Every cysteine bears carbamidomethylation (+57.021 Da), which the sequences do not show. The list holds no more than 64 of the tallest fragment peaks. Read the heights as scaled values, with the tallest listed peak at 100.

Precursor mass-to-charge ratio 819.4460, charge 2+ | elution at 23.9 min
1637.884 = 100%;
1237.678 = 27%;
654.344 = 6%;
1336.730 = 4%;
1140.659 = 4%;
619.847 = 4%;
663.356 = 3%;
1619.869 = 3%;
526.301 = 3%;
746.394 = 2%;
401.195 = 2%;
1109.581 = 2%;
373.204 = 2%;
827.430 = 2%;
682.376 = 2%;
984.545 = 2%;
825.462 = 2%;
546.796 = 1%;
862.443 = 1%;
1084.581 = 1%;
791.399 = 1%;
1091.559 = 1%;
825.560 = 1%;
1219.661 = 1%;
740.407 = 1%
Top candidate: TGLEPGVHAIHIHEK
Chance of being right: 99%
Modifications: none
Elemental formula: C73H116N22O21
Precursor error: +5.4 ppm
Cleavages seen: 8 of 14
Interpreted peaks: 526.301: y(4) | 663.356: y(5) | 984.545: y(8) | 1237.678: y(11) | 740.407: y(13)++ | 654.344: b(7) | 791.399: b(8) | 862.443: b(9) | 746.394: b(14)++ | 1219.661: y(11)-H2O | 1637.884: p

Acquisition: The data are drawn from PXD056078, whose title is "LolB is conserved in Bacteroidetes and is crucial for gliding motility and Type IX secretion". In terms of species, the sample is from Flavobacterium johnsoniae. Proteolysis: trypsin. Instrument of acquisition: timsTOF Pro.